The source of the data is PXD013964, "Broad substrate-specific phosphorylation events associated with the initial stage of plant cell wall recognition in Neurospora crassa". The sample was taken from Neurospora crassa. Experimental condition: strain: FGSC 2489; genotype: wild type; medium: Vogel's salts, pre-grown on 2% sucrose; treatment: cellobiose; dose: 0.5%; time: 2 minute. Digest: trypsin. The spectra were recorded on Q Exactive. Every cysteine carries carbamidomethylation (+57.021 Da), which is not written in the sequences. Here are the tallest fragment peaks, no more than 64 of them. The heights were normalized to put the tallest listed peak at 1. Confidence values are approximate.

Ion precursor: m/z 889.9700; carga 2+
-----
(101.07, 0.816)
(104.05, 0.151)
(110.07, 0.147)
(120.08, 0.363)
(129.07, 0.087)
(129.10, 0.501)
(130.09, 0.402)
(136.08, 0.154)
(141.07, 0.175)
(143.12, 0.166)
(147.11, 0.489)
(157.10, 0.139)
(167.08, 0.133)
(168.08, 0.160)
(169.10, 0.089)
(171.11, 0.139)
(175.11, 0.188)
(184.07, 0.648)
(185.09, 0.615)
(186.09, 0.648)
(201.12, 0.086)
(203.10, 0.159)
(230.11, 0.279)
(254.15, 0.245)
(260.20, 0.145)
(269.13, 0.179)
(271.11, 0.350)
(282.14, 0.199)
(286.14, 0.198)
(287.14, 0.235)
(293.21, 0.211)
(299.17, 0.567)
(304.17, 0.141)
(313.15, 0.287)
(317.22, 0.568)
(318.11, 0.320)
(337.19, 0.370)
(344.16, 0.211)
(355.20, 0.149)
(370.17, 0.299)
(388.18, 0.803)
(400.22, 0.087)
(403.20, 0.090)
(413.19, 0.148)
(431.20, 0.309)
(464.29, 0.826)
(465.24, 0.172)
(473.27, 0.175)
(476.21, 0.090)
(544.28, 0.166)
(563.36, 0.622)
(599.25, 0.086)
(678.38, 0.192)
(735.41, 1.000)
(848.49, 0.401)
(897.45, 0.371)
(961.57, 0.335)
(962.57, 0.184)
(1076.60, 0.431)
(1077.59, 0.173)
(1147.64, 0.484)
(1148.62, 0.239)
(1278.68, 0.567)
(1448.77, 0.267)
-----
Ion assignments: 147.11 (y1), 260.20 (y2), 317.22 (y3), 464.29 (y4), 563.36 (y5), 678.38 (y6), 735.41 (y7), 848.49 (y8), 961.57 (y9), 1076.60 (y10), 1147.64 (y11), 1278.68 (y12), 203.10 (b2), 388.18 (b4), 129.10 (y1-H2O), 130.09 (y1-NH3), 185.09 (b2-H2O), 313.15 (b3-H2O), 370.17 (b4-H2O), 175.11 (a2), 143.12 (internal-GI-CO), 171.11 (internal-GI), 186.09 (internal-QG), 230.11 (internal-TQ), 269.13 (internal-TQG-H2O), 286.14 (internal-IGD), 287.14 (internal-TQG), 299.17 (internal-QGI), 304.17 (internal-VFG), 318.11 (internal-MAD), 400.22 (internal-TQGI), 431.20 (internal-IMAD), 101.07 (imm. Q), 104.05 (imm. M), 120.08 (imm. F)
Ranking:
1) TTQGIMADLIGDVFGIK: 0.99
Theoretical neutral mass: 1777.9284 Da; Explained intensity: 71%; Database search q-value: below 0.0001; Organism: Neurospora crassa; Neutral mass: 1777.925 Da